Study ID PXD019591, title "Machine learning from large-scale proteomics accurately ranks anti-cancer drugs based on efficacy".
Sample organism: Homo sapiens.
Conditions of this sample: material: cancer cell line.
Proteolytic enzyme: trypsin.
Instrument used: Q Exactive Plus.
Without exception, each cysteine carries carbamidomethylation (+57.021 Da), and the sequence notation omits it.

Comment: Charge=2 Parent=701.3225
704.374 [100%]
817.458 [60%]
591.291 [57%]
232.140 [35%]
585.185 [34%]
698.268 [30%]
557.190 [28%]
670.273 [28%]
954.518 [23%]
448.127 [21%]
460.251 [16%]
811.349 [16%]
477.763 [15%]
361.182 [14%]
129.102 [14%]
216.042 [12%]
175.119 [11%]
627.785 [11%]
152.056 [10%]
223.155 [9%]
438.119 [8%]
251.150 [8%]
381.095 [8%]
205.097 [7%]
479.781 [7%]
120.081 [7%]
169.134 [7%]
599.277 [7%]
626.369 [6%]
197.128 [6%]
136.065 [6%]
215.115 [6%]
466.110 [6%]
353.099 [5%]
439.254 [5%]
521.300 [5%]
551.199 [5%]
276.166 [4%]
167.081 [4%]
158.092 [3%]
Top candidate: FGY(+79.97)HIIMVEGR
Conf.: confident
PTMs: phosphorylation on Y3 | Molecular formula: C61H93N16O18PS | Precursor mass error: -0.5 ppm | Matched intensity: 88% | Cleavages seen: 10 of 10 | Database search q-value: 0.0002 | Neutral mass: 1400.630 Da
Marked peaks: 175.119 = y1+ | 232.140 = y2+ | 361.182 = y3+ | 460.251 = y4+ | 591.291 = y5+ | 704.374 = y6+ | 817.458 = y7+ | 954.518 = y8+ | 477.763 = y8++ | 599.277 = y9++ | 627.785 = y10++ | 205.097 = b2+ | 448.127 = b3+ | 585.185 = b4+ | 698.268 = b5+ | 811.349 = b6+ | 158.092 = y1-NH3+ | 215.115 = y2-NH3+ | 557.190 = a4+ | 670.273 = a5+ | 223.155 = internal HI-CO | 251.150 = internal HI | 353.099 = internal Y(+79.97)H-CO | 381.095 = internal Y(+79.97)H | 438.119 = internal GY(+79.97)H | 551.199 = internal GY(+79.97)HI | 120.081 = Imm-F | 216.042 = Imm-Y(ph)